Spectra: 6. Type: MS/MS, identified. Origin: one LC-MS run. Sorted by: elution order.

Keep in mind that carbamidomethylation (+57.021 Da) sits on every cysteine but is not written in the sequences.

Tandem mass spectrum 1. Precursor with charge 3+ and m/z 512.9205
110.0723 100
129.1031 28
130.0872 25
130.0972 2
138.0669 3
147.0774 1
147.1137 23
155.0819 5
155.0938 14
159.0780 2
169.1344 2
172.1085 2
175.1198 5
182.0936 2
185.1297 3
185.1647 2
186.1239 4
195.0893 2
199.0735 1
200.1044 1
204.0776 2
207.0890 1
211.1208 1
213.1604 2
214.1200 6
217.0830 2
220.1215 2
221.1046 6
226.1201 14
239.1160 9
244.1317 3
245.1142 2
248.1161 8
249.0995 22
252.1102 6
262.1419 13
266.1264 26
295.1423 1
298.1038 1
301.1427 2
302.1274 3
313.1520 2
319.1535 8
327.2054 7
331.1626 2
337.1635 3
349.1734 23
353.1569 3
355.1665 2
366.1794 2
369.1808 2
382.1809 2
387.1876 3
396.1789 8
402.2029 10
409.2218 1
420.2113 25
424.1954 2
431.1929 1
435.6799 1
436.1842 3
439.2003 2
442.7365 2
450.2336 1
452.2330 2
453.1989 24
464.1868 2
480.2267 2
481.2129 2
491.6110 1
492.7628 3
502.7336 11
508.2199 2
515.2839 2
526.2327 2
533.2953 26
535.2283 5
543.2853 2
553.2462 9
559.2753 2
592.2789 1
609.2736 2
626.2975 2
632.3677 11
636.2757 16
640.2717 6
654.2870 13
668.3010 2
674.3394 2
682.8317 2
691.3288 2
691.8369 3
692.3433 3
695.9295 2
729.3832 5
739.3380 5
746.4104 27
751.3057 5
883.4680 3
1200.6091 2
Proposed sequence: HQASETHNVIASDK (secure, 99%)
Marked peaks: 110.0723 (imm(H)), 129.1031 (y1-18), 746.4104 (y7), 533.2953 (y5), 266.1264 (b2), 420.2113 (y4), 130.0872 (y1-17), 453.1989 (b8^2), 147.1137 (y1), 349.1734 (y3), 249.0995 (b2-17), 636.2757 (b6-18), 262.1419 (y2), 654.2870 (b6), 632.3677 (y6), 502.7336 (b9^2), 402.2029 (y4-18), 239.1160 (internal-TH), 248.1161 (b2-18), 319.1535 (b3-18), 396.1789 (b7^2), 327.2054 (internal-NVI), 214.1200 (internal-NV), 252.1102 (internal-HN), 221.1046 (internal-TH-18), 729.3832 (y7-17), 535.2283 (b5-18), 186.1239 (internal-NV-28), 185.1297 (internal-IA), 692.3433 (y13-17^2+i), 492.7628 (y9^2), 883.4680 (y8), 387.1876 (internal-IASD), 691.8369 (y13-17^2), 244.1317 (y2-18), 337.1635 (b3), 353.1569 (internal-THN), 515.2839 (y5-18), 159.0780 (internal-AS), 185.1647 (internal-VI-28), 331.1626 (y3-18), 245.1142 (y2-17), 424.1954 (b4), 626.2975 (a6), 213.1604 (internal-VI), 172.1085 (internal-QA-28), 559.2753 (b10^2), 217.0830 (internal-SE), 211.1208 (internal-TH-28), 199.0735 (internal-SE-18), 200.1044 (internal-QA)

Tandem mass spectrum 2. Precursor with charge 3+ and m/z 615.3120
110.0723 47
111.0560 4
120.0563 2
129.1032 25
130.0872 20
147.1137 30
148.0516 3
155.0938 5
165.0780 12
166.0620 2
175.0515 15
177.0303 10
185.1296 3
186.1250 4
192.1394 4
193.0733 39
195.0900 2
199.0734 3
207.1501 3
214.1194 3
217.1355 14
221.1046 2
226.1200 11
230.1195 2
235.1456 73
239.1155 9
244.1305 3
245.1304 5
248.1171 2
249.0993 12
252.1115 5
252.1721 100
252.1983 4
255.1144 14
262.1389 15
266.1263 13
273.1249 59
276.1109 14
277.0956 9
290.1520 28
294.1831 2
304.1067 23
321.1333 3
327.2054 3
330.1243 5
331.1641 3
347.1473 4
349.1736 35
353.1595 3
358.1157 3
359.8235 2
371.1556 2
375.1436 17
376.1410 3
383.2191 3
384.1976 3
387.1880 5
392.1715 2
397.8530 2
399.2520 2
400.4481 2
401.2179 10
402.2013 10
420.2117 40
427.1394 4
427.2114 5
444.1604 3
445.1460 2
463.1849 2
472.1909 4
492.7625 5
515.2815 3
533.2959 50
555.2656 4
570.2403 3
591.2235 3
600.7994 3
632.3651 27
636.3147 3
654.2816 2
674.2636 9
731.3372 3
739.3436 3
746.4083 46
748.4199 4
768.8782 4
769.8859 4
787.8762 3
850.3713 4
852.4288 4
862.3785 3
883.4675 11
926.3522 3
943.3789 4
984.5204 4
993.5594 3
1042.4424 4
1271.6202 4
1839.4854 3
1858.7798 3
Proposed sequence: [Acetyl]-KHHQASETHNVIASDK (probable, 95%)
Marked peaks: 533.2959 (y5), 110.0723 (imm(H)), 746.4083 (y7), 420.2117 (y4), 349.1736 (y3), 147.1137 (y1), 632.3651 (y6), 129.1032 (y1-18), 130.0872 (y1-17), 262.1389 (y2), 883.4675 (y8), 402.2013 (y4-18), 387.1880 (internal-IASD), 492.7625 (y9^2), 768.8782 (y14^2), 984.5204 (y9), 1271.6202 (y12), 244.1305 (y2-18), 636.3147 (y12^2), 515.2815 (y5-18), 331.1641 (y3-18), 600.7994 (y11^2), 327.2054 (internal-NVI), 353.1595 (internal-THN)

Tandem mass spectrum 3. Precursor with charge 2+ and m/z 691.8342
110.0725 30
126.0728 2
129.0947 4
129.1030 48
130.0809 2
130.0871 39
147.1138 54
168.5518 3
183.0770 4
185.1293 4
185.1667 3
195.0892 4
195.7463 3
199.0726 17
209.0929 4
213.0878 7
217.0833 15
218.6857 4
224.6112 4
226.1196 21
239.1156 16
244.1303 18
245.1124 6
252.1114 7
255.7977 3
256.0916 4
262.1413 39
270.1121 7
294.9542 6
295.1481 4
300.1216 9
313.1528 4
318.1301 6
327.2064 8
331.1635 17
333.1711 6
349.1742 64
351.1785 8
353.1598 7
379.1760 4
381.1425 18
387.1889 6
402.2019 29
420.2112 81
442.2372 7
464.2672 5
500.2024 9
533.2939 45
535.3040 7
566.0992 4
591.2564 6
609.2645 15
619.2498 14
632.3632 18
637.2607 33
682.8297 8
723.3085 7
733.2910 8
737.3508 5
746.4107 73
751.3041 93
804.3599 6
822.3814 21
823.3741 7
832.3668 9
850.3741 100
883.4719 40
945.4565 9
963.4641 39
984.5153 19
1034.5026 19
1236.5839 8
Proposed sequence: [Gln->pyro-Glu]-QASETHNVIASDK (secure, 99%)
Marked peaks: 850.3741 (b8), 751.3041 (b7), 420.2112 (y4), 746.4107 (y7), 349.1742 (y3), 147.1138 (y1), 129.1030 (y1-18), 533.2939 (y5), 883.4719 (y8), 130.0871 (y1-17), 963.4641 (b9), 262.1413 (y2), 637.2607 (b6), 110.0725 (imm(H)), 402.2019 (y4-18), 822.3814 (a8), 1034.5026 (b10), 984.5153 (y9), 244.1303 (y2-18), 381.1425 (b4-18), 632.3632 (y6), 331.1635 (y3-18), 199.0726 (internal-SE-18), 239.1156 (internal-TH), 217.0833 (internal-SE), 609.2645 (a6), 619.2498 (b6-18), 500.2024 (b5), 300.1216 (internal-SET-18), 832.3668 (b8-18), 945.4565 (b9-18), 327.2064 (internal-NVI), 682.8297 (precursor-18^2), 733.2910 (b7-18), 351.1785 (internal-HNV), 353.1598 (internal-THN), 723.3085 (a7), 252.1114 (internal-HN), 442.2372 (y8^2), 270.1121 (b3), 387.1889 (internal-IASD), 318.1301 (internal-SET), 245.1124 (y2-17), 464.2672 (internal-HNVI), 183.0770 (b2), 185.1293 (internal-IA)

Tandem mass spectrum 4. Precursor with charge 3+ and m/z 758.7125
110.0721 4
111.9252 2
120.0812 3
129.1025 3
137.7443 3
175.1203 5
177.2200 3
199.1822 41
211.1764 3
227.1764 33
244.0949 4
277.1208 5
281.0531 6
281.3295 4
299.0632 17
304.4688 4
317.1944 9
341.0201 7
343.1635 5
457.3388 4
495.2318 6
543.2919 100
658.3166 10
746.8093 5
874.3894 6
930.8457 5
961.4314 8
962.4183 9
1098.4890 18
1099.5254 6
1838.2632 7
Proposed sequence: LLVDQIGNSHVHSTDDPEAAR (probable, 90%)
Marked peaks: 543.2919 (y5), 199.1822 (a2), 227.1764 (b2), 1098.4890 (y10), 658.3166 (y6), 317.1944 (y3), 961.4314 (y9), 874.3894 (y8), 175.1203 (y1), 343.1635 (internal-VDQ), 110.0721 (imm(H)), 244.0949 (internal-DQ)

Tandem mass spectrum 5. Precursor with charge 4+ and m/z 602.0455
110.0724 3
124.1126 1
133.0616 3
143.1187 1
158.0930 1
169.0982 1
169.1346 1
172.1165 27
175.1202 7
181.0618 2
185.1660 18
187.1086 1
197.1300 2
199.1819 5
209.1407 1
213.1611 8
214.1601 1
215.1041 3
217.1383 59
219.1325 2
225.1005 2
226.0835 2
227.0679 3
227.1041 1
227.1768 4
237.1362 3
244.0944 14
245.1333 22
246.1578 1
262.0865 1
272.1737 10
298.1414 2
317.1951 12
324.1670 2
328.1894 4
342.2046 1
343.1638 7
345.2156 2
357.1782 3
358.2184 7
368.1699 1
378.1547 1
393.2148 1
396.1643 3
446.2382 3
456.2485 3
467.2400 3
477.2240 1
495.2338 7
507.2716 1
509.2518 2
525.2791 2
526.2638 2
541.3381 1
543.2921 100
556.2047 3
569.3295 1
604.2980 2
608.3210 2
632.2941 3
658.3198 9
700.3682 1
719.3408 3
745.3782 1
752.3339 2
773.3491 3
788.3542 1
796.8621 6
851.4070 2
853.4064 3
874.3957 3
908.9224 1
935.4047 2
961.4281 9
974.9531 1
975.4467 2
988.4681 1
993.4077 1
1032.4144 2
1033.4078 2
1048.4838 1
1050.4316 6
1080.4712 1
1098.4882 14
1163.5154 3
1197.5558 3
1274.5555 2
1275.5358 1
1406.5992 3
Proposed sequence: MLLVDQIGNSHVHSTDDPEAAR (secure, 99%)
Marked peaks: 543.2921 (y5), 217.1383 (a2), 245.1333 (b2), 185.1660 (internal-LV-28), 244.0944 (internal-DQ), 1098.4882 (y10), 317.1951 (y3), 658.3198 (y6), 961.4281 (y9), 213.1611 (internal-LV), 358.2184 (b3), 343.1638 (internal-VDQ), 175.1202 (y1), 796.8621 (y15^2), 199.1819 (internal-LL-28), 227.1768 (internal-LL), 328.1894 (internal-LVD), 1197.5558 (y11), 446.2382 (y4), 215.1041 (internal-VD), 874.3957 (y8), 853.4064 (y16^2), 237.1362 (internal-HV), 396.1643 (internal-GNSH), 110.0724 (imm(H)), 357.1782 (internal-DQI), 773.3491 (y7), 456.2485 (internal-LVDQ), 225.1005 (internal-SH), 975.4467 (y18^2+i), 525.2791 (y5-18), 526.2638 (y5-17), 298.1414 (internal-PEA), 324.1670 (internal-SHV), 788.3542 (y15-17^2), 974.9531 (y18^2), 1080.4712 (y10-18), 227.1041 (internal-PE), 187.1086 (internal-VD-28), 158.0930 (y1-17), 209.1407 (internal-HV-28), 700.3682 (b6), 908.9224 (y17-17^2), 246.1578 (y2)

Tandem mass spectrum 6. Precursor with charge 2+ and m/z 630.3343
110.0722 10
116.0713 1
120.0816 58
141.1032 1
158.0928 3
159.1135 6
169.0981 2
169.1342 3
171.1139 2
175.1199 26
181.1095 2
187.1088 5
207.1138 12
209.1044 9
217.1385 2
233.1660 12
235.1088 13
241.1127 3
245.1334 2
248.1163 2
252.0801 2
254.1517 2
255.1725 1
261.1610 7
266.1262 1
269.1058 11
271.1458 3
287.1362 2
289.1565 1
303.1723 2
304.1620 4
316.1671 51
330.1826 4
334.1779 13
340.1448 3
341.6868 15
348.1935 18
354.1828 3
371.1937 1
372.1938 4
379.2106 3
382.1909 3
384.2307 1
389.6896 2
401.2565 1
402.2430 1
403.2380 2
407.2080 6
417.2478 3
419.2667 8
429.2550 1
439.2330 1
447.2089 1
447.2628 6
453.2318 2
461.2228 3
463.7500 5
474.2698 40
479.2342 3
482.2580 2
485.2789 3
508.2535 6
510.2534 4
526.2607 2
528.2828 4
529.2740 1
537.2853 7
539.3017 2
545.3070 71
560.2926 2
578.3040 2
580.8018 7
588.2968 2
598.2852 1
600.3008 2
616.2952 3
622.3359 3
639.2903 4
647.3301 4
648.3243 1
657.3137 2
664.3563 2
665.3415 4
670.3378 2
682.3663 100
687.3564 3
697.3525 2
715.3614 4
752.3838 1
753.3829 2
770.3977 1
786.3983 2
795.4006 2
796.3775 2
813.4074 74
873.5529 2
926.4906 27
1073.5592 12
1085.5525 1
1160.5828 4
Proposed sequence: VSFLMHAGLER (secure, 99%)
Marked peaks: 682.3663 (y6), 813.4074 (y7), 545.3070 (y5), 120.0816 (imm(F)), 316.1671 (b3-18), 474.2698 (y4), 926.4906 (y8), 175.1199 (y1), 348.1935 (internal-SFL), 341.6868 (y6^2), 334.1779 (b3), 235.1088 (internal-SF), 207.1138 (internal-SF-28), 1073.5592 (y9), 233.1660 (internal-FL-28), 269.1058 (internal-MH), 110.0722 (imm(H)), 209.1044 (internal-HA), 419.2667 (a4), 261.1610 (internal-FL), 580.8018 (y10^2), 537.2853 (y9^2), 447.2628 (b4), 407.2080 (y7^2), 159.1135 (a2), 187.1088 (b2), 463.7500 (y8^2), 665.3415 (y6-17), 528.2828 (y5-17), 715.3614 (b6), 330.1826 (internal-SFL-18), 304.1620 (y2), 382.1909 (internal-LMH), 379.2106 (internal-HAGL), 340.1448 (internal-MHA), 479.2342 (internal-SFLM), 417.2478 (y3), 158.0928 (y1-17), 241.1127 (internal-MH-28), 287.1362 (y2-17), 796.3775 (y7-17), 786.3983 (b7), 217.1385 (internal-LM-28), 181.1095 (internal-HA-28), 169.0981 (b2-18), 664.3563 (y6-18), 245.1334 (internal-LM), 795.4006 (y7-18), 171.1139 (internal-GL), 697.3525 (b6-18), 560.2926 (b5-18), 453.2318 (internal-LMHA), 578.3040 (b5), 266.1262 (internal-HAG), 1085.5525 (b10), 429.2550 (b4-18), 371.1937 (internal-AGLE)

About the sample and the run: Species: Homo sapiens. The technique used to fragment the peptides was HCD.